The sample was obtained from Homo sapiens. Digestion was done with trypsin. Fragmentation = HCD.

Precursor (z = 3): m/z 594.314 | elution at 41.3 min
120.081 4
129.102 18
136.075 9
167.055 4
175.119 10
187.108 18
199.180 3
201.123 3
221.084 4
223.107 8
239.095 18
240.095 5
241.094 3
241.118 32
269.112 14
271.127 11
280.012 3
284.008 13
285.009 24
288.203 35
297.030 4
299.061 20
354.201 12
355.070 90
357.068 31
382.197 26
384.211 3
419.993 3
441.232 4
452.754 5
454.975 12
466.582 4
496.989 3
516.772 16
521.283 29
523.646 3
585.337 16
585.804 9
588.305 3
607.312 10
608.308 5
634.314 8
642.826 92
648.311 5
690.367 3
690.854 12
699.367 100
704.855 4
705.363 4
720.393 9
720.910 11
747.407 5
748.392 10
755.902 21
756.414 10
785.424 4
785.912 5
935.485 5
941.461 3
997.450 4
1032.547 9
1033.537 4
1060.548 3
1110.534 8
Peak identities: 175.119 [y1 +R]; 288.203 [y2 +I]; 585.337 [y5 +PAE]; 748.392 [y6 +Y]; 452.754 [y7++ +R]; 521.283 [y8++ +H]; 585.804 [y9++ +E]; 642.826 [y10++ +N]; 699.367 [y11++ +I]; 466.582 [y11+++]; 755.902 [y12++ +L]; 271.127 [b2 +[Acetyl]-DL]; 384.211 [b3 +L]; 1033.537 [b8]; 634.314 [y10-NH3++]; 690.367 [y11-H2O++]; 690.854 [y11-NH3++]; 747.407 [y12-NH3++]; 588.305 [precursor-H2O+++]; 136.075 [Y immonium]
Likeliest peptide: [Acetyl]-DLLINEHRYPAEIR
How sure: 99%
Modifications: acetylation on the N-terminus
Formula: C79H125N23O24
Calculated monoisotopic mass: 1779.9268 Da
Explained intensity: 44%
Backbone bonds with an ion: 10 of 13
Protein match: 5'-nucleotidase domain-containing protein 3 (NT5DC3, Q86UY8)
Neutral mass: 1779.920 Da